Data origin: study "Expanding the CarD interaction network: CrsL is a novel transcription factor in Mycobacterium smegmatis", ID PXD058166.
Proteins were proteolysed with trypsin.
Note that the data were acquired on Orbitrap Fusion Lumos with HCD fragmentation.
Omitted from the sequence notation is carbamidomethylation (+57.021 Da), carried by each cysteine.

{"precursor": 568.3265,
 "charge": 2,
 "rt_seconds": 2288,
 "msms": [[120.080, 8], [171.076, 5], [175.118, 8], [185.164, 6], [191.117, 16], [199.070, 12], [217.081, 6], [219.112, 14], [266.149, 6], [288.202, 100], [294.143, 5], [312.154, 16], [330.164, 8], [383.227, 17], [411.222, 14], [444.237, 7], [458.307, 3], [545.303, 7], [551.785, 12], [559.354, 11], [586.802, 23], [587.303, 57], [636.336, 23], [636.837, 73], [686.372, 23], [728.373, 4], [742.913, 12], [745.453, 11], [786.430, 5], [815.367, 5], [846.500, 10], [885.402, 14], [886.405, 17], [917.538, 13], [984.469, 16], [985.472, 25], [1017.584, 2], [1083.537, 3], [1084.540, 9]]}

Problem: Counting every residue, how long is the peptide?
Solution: The peptide is 11 residues long.

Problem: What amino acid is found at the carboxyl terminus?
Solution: Arginine, R.

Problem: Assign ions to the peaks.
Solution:
immonium F 120.08
y1 175.12
a2 191.12
b2 219.11
y4 458.31
y5 559.35
y7 745.45
y8 846.50
y9 917.54

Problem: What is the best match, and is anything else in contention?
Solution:
* AFATSVTVLAR (near certain, 99%)

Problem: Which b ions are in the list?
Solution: b2.

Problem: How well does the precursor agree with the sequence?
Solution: Taking 568.3271 as the calculated m/z, the error equals -1.1 ppm.

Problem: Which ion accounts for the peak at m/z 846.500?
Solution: m/z 846.500: y8, the last 8 residues (TSVTVLAR), charge 1+.